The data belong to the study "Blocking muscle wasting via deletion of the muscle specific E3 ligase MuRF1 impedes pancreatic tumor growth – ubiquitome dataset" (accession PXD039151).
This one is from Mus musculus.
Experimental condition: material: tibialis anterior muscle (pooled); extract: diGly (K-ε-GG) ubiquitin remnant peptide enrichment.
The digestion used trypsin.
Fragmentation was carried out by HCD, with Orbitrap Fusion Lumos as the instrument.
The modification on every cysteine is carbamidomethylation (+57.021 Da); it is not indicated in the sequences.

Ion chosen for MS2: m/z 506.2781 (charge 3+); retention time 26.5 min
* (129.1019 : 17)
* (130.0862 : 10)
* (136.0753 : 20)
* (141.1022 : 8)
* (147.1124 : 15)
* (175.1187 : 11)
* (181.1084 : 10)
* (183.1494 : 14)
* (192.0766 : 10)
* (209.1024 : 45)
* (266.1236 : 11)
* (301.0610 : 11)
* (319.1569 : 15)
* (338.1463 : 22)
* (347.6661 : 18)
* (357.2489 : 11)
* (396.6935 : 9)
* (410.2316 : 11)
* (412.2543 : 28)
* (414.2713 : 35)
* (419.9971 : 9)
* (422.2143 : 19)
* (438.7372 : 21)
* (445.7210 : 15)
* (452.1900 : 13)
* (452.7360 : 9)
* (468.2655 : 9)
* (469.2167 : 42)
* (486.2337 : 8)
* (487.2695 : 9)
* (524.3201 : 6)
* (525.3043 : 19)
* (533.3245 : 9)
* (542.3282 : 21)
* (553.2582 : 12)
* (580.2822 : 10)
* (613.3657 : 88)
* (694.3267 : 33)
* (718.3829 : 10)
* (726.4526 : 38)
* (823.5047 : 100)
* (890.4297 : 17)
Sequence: AHENK(+114.04)PLAQGPLK
Chance of being right: 0.99
Close rivals: none
Modified residues: a diglycine remnant of ubiquitin on K5
Chemical formula: C66H109N21O20
Error: -2.2 ppm
Explained intensity: 66%
Cleavages seen: 10 of 12
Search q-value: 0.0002
Source protein: Cytosolic 5'-nucleotidase 1A (Nt5c1a, A3KFX0)
Residues the ladder does not order: A1-H2, P11-L12
Ion assignments: y8 at 823.5047, y6 at 613.3657, b2 at 209.1024, y7 at 726.4526, y4 at 414.2713, b5 at 694.3267, y8^2 at 412.2543, b3 at 338.1463, y5 at 542.3282, y5-NH3 at 525.3043, b5^2 at 347.6661, y1-H2O at 129.1019, y1 at 147.1124, b4 at 452.1900, y3 at 357.2489, y1-NH3 at 130.0862, a2 at 181.1084, b7^2 at 452.7360, y9^2 at 533.3245, internal ENK(+114.04) at 486.2337, internal K(+114.04)PLA at 524.3201
Likely also present: HQGVMVGM(+15.99)GQKDSYVGDEAQSKR (5+, m/z 505.44): y1 at 175.1187, b2 at 266.1236, b4 at 422.2143, b5 at 553.2582, y6 at 718.3829, y8 at 890.4297